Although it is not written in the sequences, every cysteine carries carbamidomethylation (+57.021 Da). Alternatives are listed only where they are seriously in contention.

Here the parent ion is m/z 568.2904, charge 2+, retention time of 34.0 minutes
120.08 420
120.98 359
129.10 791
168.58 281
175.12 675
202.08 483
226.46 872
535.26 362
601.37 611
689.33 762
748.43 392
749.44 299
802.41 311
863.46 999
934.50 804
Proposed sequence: NSADFLVVDR
Reliability: 99%
Mods: none; Monoisotopic mass: 1134.5669 Da; Matched intensity: 52%; Bond coverage: 5 of 9; Neutral mass: 1134.566 Da; Residues the ladder does not order: N1-S2, L6-D9
Fragment annotation:
* 175.12 = y1
* 601.37 = y5
* 748.43 = y6
* 863.46 = y7
* 934.50 = y8
* 202.08 = b2
* 120.08 = F immonium

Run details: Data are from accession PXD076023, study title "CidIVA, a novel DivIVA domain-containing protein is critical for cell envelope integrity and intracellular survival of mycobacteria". Sample details: organism: Mycobacterium smegmatis; material: cell lysate immunoprecipitate; treatment: anti-FLAG pull-down; time: 12 h growth. Digestion was done with trypsin. Recorded with HCD fragmentation (instrument: orbitrap).